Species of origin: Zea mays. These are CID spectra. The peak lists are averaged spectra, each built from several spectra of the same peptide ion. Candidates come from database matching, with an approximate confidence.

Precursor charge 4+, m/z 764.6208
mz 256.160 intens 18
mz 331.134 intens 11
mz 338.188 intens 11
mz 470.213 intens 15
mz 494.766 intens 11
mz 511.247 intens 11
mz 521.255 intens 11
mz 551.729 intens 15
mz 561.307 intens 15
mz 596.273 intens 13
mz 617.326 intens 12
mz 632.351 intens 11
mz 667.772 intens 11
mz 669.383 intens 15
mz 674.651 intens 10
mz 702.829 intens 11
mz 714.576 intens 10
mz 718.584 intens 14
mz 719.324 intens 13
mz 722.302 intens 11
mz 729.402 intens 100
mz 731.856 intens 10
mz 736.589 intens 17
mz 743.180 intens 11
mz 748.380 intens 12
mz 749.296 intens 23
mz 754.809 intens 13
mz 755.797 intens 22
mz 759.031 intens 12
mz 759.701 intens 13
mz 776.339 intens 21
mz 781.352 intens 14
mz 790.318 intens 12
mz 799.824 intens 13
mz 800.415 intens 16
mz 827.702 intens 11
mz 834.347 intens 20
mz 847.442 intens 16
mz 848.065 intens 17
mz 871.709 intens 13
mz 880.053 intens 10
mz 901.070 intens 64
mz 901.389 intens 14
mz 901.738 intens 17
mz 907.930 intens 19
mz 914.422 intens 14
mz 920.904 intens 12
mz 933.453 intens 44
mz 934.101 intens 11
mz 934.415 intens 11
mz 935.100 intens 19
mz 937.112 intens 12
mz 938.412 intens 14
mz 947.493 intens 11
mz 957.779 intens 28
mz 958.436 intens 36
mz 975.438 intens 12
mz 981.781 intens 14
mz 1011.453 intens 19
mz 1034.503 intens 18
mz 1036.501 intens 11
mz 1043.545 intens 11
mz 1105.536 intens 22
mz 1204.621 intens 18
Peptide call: IAAVC(+57.02)NDASIAHAEHQYVATGM(+15.99)PTEAALK (confidence 0.90)
PTMs: carbamidomethylation on C5 and oxidation on M22; Calculated mass: 3054.4539 Da; Explained intensity: 42%; Backbone bonds with an ion: 10 of 28
Fragment matches: {"y6": 632.351, "y7": 729.402, "y9": 933.453, "y10": 1034.503, "y11": 1105.536, "y12": 1204.621, "y14++": 748.380, "y25+++": 901.070, "y26+++": 934.101, "y27+++": 957.779, "y27++++": 718.584, "b3": 256.160, "b19++": 1011.453, "b19+++": 674.651, "b22+++": 776.339, "y17-H2O++": 907.930, "int(AVC(+57.02))": 331.134, "int(PTEAA)": 470.213}